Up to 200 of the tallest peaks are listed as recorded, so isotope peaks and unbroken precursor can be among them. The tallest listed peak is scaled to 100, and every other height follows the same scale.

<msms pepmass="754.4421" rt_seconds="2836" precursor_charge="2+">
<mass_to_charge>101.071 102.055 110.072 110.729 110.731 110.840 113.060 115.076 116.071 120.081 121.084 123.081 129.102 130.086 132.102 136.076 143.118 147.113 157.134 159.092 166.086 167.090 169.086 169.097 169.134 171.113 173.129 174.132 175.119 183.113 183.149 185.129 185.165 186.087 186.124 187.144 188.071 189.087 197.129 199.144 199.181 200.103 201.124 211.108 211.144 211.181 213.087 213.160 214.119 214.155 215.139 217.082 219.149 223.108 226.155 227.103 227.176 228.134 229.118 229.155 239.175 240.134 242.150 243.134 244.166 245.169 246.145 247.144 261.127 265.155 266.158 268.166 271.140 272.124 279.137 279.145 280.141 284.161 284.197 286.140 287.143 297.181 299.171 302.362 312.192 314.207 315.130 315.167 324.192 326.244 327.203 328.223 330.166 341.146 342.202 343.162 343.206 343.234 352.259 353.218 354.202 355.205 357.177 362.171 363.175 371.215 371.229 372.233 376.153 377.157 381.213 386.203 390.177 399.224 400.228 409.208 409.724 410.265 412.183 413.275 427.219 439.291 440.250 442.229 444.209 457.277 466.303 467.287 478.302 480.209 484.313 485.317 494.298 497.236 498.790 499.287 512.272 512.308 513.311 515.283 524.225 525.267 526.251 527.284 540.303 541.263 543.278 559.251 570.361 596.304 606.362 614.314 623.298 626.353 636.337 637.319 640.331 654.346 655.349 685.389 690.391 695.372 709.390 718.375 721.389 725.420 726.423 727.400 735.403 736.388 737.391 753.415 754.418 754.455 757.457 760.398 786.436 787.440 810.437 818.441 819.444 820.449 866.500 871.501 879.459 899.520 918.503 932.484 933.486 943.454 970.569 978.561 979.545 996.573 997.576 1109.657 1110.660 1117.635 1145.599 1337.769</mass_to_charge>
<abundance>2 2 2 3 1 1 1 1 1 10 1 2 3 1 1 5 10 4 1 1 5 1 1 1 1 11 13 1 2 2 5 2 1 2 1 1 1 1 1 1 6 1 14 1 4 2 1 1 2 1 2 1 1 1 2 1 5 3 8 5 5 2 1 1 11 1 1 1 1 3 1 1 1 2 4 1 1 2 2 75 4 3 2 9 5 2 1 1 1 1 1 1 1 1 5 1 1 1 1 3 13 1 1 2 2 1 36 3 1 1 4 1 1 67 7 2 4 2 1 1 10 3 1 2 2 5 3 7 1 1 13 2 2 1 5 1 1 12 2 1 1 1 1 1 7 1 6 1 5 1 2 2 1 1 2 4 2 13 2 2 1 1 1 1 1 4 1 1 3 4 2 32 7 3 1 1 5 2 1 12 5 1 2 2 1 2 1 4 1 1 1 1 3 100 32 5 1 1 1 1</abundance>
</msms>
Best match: GIDLIPITDINVPK
Assignment confidence: secure
Lower-ranked matches: nothing close
Matched intensity: 65%; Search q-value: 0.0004; Observed mass: 1506.870 Da
Labelled peaks:
147.113: y1
244.166: y2
343.234: y3
457.277: y4
570.361: y5
685.389: y6
786.436: y7
899.520: y8
996.573: y9
498.790: y9^2+
1109.657: y10
1337.769: y12
171.113: b2
286.140: b3
399.224: b4
512.308: b5
129.102: y1-18
130.086: y1-17
226.155: y2-18
440.250: y4-17
978.561: y9-18
979.545: y9-17
381.213: b4-18
494.298: b5-18
143.118: a2
371.229: a4
484.313: a5
169.134: VP-28 internal
183.149: IP-28 internal
186.124: NV-28 internal
187.144: IT-28 internal
189.087: TD-28 internal
197.129: VP internal
199.181: LI-28 internal
201.124: ID-28 internal
211.144: IP internal
214.119: NV internal
215.139: IT internal
217.082: TD internal
227.176: LI internal
228.134: IN internal
229.118: ID internal
312.192: PIT internal
327.203: INV internal
330.166: ITD internal
342.202: IDL internal
343.162: DIN internal
427.219: PITD internal
442.229: DINV internal
444.209: TDIN internal
540.303: PITDI internal
654.346: PITDIN internal
245.169: y2 M+1
287.143: b3 M+1
343.206: IDL internal M+1
372.233: a4 M+1
400.228: b4 M+1
485.317: a5 M+1
499.287: y9^2+ M+1
513.311: b5 M+1
655.349: PITDIN internal M+1
787.440: y7 M+1
997.576: y9 M+1
1110.660: y10 M+1

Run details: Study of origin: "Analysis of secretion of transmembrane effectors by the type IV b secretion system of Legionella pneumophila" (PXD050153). Sample: Legionella pneumophila. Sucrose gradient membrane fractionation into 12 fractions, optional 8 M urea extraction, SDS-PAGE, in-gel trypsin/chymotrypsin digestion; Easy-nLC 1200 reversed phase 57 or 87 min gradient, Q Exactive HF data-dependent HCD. The proteins had been digested by trypsin. The technique used to fragment the peptides was HCD.